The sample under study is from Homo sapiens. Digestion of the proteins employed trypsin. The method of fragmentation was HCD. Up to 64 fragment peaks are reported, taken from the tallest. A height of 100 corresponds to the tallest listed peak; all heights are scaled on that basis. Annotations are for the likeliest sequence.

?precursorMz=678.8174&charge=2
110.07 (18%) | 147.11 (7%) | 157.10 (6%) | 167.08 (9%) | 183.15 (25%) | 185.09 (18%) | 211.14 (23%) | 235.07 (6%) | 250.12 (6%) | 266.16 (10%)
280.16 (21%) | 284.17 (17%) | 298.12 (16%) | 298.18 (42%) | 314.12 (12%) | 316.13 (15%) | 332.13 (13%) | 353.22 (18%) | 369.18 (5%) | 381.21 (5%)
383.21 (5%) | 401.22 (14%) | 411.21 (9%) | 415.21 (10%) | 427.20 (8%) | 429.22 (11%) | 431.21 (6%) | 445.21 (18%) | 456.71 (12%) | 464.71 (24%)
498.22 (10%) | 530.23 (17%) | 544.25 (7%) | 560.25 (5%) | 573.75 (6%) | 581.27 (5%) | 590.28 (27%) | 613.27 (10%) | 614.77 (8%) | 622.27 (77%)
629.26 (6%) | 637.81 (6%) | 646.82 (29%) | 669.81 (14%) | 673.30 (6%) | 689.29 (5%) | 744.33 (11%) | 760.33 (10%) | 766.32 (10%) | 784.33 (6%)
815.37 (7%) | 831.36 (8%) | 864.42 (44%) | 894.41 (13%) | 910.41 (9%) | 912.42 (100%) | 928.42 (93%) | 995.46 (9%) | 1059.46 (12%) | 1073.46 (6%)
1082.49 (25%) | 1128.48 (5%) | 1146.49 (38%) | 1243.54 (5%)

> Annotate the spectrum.
* 147.11 = y1 +K
* 284.17 = y2 +H
* 431.21 = y3 +M[+15.9949]
* 560.25 = y4 +E
* 689.29 = y5 +E
* 760.33 = y6 +A
* 831.36 = y7 +A
* 928.42 = y8 +P
* 464.71 = y8^2
* 1059.46 = y9 +M
* 530.23 = y9^2
* 1146.49 = y10 +S
* 573.75 = y10^2
* 1243.54 = y11 +P
* 622.27 = y11^2
* 211.14 = b2 +LP
* 298.18 = b3 +S
* 429.22 = b4 +M
* 1073.46 = b10
* 266.16 = y2-H2O
* 864.42 = y8-CH4SO
* 910.41 = y8-H2O
* 995.46 = y9-CH4SO
* 1082.49 = y10-CH4SO
* 1128.48 = y10-H2O
* 590.28 = y11-CH4SO^2
* 613.27 = y11-H2O^2
* 280.16 = b3-H2O
* 411.21 = b4-H2O
* 183.15 = a2
* 401.22 = a4
* 646.82 = precursor-CH4SO^2
* 669.81 = precursor-H2O^2
* 157.10 = int PS-CO
* 167.08 = int PS-H2O
* 185.09 = int PS
* 298.12 = int PSM-H2O
* 316.13 = int PSM
* 369.18 = int PAAE
* 110.07 = imm. H

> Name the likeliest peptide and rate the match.
LPSMPAAEEM[+15.9949]HK 0.90; or LPSM[+15.9949]PAAEEMHK 0.05
Same sequence; the site is what is uncertain.

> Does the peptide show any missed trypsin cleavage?
None were missed.

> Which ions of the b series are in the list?
b2, b3, b4 and b10.

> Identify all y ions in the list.
y1, y2, y3, y4, y5, y6, y7, y8, y9, y10 and y11.

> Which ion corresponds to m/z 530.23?
m/z 530.23 is assigned as y9^2, that is, the last 9 residues (MPAAEEMHK), charge 2+.